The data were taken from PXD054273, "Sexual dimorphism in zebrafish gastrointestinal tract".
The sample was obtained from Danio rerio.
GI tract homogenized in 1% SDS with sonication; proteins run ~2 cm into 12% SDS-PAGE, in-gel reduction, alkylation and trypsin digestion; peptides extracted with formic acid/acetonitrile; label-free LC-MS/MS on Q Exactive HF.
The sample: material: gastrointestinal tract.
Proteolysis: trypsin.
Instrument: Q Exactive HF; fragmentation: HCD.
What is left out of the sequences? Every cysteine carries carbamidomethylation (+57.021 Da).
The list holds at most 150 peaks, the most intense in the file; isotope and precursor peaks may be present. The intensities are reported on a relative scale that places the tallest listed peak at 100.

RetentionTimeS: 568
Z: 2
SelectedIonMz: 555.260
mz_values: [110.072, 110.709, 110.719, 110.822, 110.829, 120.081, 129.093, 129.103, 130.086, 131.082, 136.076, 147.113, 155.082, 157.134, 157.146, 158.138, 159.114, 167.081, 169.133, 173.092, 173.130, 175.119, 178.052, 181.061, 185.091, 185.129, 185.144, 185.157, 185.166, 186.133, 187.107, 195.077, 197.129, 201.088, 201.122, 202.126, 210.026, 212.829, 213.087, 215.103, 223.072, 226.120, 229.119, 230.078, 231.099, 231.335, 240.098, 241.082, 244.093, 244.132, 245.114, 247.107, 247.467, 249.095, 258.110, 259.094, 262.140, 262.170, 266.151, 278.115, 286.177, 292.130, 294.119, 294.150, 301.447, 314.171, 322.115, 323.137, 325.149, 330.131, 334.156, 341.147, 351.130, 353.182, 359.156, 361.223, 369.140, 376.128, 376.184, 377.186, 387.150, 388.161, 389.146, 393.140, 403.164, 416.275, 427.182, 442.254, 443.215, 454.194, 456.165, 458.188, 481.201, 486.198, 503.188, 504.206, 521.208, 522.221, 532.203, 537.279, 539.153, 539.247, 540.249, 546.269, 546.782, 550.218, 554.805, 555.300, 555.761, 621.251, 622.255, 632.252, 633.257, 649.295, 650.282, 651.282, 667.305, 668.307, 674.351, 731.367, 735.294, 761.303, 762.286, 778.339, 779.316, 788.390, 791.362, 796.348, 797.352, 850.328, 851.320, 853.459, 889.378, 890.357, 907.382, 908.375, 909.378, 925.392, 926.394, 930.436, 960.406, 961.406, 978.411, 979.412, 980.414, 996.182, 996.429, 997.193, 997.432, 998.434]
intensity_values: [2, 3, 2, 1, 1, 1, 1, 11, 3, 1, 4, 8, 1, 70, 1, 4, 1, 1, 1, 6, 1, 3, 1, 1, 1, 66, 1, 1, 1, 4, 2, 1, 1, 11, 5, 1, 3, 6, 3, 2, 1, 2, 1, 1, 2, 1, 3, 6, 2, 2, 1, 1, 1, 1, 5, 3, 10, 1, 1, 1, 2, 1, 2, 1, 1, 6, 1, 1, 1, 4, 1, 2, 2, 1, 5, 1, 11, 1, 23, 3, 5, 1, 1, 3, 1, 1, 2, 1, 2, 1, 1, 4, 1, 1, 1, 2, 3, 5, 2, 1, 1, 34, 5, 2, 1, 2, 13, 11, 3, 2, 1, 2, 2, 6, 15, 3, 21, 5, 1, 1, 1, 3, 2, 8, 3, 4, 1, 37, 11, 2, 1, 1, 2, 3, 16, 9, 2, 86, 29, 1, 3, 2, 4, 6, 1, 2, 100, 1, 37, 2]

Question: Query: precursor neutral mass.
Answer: The calculation (m/z − 1.00728) × 2 returns 1108.505 Da.

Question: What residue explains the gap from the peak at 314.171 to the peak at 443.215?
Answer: The step is 129.044; glutamate (E) has residue mass 129.043 and matches it.

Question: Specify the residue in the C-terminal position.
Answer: That is lysine (K).

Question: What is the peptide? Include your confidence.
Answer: IAEEQYNDK, 0.99

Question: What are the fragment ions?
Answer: 129.103: y1-H2O, 130.086: y1-NH3, 136.076: immonium Y, 147.113: y1, 157.134: a2, 158.138: a2 isotope, 173.092: internal-AE-CO, 185.129: b2, 201.088: internal-AE, 230.078: internal-ND, 231.099: internal-EE-CO, 240.098: internal-EQ-H2O, 241.082: internal-EE-H2O, 244.132: y2-H2O, 245.114: y2-NH3, 258.110: internal-EQ, 259.094: internal-EE, 262.140: y2, 278.115: internal-YN, 286.177: a3, 292.130: internal-QY, 314.171: b3, 325.149: y5-H2O++, 330.131: internal-AEE, 334.156: y5++, 359.156: y3-NH3, 369.140: internal-EEQ-H2O, 376.184: y3, 377.186: y3 isotope, 387.150: internal-EEQ, 393.140: internal-YND, 443.215: b4, 454.194: y7-H2O++, 458.188: internal-AEEQ, 522.221: y4-NH3, 539.247: y4, 540.249: y4 isotope, 550.218: internal-EEQY, 649.295: y5-H2O, 650.282: y5-NH3, 651.282: y5-NH3 isotope, 667.305: y5, 668.307: y5 isotope, 778.339: y6-H2O, 779.316: y6-NH3, 796.348: y6, 797.352: y6 isotope, 907.382: y7-H2O, 925.392: y7, 926.394: y7 isotope, 978.411: y8-H2O, 996.429: y8, 997.432: y8 isotope, 998.434: y8 2nd isotope

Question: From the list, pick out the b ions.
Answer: b2, b3 and b4.

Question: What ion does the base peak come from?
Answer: m/z 996.429 is due to y8, that is, the last 8 residues (AEEQYNDK), charge 1+.

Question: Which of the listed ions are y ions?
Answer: y1, y2, y3, y4, y5, y6, y7 and y8.

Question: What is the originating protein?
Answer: Endoplasmin (hsp90b1, Q7T3L3), residues 475 to 483.